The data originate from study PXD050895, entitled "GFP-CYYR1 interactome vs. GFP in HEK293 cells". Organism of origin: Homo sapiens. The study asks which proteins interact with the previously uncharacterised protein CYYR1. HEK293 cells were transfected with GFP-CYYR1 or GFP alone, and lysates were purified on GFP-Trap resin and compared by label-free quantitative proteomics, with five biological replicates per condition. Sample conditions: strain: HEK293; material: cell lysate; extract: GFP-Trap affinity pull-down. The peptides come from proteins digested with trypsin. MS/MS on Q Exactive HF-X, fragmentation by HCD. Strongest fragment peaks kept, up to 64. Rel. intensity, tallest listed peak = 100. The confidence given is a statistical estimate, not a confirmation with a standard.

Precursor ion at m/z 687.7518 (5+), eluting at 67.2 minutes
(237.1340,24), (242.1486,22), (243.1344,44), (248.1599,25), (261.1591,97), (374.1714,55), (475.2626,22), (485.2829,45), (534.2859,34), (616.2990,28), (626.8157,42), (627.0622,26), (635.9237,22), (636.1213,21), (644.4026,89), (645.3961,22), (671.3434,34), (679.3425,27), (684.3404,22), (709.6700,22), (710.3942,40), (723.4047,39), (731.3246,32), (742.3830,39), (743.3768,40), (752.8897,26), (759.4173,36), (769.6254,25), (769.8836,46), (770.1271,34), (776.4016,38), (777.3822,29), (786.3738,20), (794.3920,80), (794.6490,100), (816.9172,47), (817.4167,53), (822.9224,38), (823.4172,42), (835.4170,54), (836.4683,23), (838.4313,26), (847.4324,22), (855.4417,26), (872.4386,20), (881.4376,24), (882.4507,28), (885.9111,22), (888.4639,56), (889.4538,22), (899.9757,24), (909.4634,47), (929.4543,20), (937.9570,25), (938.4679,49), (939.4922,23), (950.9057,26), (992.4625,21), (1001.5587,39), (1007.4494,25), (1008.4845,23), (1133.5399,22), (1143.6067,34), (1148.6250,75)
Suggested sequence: FLVHNVKELEVLLM(+15.99)CNKSYCAEIAHNVSSK
ID confidence: very likely, 90%
Error: +0.9 ppm
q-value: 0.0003
Organism: Homo sapiens
Measured neutral mass: 3433.723 Da
Residues the ladder does not order: F1-L2, V3-V6, K7-V11, L13-I23, N26-K30
Peak assignments: y5 = 534.2859, y6 = 671.3434, y7 = 742.3830, y18^2 = 1007.4494, y19^3 = 709.6700, b2 = 261.1591, b6 = 710.3942, y8-NH3 = 838.4313, b8-H2O^2 = 475.2626, prec-NH3^5 = 684.3404